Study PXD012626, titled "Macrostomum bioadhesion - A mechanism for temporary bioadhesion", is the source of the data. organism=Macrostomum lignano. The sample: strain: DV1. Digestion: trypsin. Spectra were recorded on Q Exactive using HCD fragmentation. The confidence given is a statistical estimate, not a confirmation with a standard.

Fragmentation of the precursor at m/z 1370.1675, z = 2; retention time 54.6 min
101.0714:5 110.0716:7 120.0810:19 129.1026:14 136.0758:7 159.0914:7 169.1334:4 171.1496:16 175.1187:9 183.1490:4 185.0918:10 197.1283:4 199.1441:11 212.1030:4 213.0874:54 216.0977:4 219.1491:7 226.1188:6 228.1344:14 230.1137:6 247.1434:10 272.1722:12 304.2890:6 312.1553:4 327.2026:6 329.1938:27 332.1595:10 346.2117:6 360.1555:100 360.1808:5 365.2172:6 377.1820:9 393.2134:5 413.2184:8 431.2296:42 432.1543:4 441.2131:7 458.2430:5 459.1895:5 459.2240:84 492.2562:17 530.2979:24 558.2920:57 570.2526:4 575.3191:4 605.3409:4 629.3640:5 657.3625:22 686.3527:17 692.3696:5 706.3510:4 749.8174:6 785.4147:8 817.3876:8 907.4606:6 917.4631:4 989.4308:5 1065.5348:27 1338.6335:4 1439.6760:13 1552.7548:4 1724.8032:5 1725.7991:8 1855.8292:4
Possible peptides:
#1 VVPDFVVQMGDITTGDGTGGTSIYGPR - very strong
Chemical formula: C119H187N31O41S
Monoisotopic mass: 2738.3221 Da
Mass error: -0.6 ppm
Matched intensity: 70%
Cleavages seen: 16 of 26
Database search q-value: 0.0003
Observed mass: 2738.320 Da
Order not fixed by the main ion series: P3-F5, V7-Q8, G10-D11, T14-D16, G17-T18, G19-T21
What each peak is: 360.1555 -> internal-PDF; 459.2240 -> internal-VPDF; 558.2920 -> b5; 431.2296 -> internal-IYGP; 329.1938 -> y3; 1065.5348 -> y11; 530.2979 -> a5; 657.3625 -> b6; 120.0810 -> F immonium; 686.3527 -> internal-PDFVVQ; 492.2562 -> y4; 171.1496 -> a2; 1439.6760 -> y15; 272.1722 -> y2; 199.1441 -> b2; 175.1187 -> y1; 1725.7991 -> y18 iso1; 136.0758 -> Y immonium; 327.2026 -> internal-VVQ; 907.4606 -> y9; 346.2117 -> internal-FVV; 629.3640 -> a6; 101.0714 -> Q immonium; 458.2430 -> internal-VVQM; 1724.8032 -> y18; 692.3696 -> y6; 393.2134 -> b4-H2O; 605.3409 -> y5; 1338.6335 -> y14; 1552.7548 -> y16; 312.1553 -> internal-VPD; 1855.8292 -> y19; 216.0977 -> internal-GTG; 432.1543 -> internal-QMGD